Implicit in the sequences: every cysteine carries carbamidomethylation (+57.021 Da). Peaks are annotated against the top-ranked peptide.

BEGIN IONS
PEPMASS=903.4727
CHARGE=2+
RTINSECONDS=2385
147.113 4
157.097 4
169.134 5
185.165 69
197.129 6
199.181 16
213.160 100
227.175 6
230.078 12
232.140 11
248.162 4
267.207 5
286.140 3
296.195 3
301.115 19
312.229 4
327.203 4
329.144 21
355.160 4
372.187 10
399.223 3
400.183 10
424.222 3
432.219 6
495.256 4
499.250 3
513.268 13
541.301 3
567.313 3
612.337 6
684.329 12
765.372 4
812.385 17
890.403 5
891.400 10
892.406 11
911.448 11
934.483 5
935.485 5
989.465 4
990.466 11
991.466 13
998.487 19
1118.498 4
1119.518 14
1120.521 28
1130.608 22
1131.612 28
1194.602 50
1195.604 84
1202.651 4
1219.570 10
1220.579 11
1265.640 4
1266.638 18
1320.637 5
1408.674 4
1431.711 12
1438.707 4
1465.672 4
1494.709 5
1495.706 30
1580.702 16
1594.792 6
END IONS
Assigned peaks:
147.113,y1
248.162,y2
684.329,y6
812.385,y7
911.448,y8
998.487,y9
1194.602,y11
1265.640,y12
1494.709,y15
213.160,b2
312.229,b3
541.301,b6
612.337,b7
934.483,y9-CH4SO
1130.608,y11-CH4SO
185.165,a2
230.078,GGD internal
301.115,GGDA internal
327.203,LVGG internal
329.144,VGGD internal
935.485,y9-CH4SO iso1
1131.612,y11-CH4SO iso1
Putative IDs:
- VLVGGDAPVSVQSM[+15.9949]TTTK (prob. 0.99)
Modifications: oxidation on M14; Calculated mass: 1804.9241 Da; Share of listed intensity explained: 50%; Observed mass: 1804.931 Da; Order not shown by the fragments: V1-L2, G4-D6, P8-V9, S13-T16
Further peaks fit a co-eluting peptide: ILDGSTVEVQNTDAEGR (2+, m/z 902.44): b2 227.175, y2 232.140, b4 399.223, y4 432.219, y8 890.403, y9 989.465

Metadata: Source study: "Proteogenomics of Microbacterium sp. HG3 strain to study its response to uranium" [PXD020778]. In terms of species, the sample is from Microbacterium sp. Conditions of this sample: strain: HG3. Digestion enzyme: trypsin. Recorded on Q Exactive HF.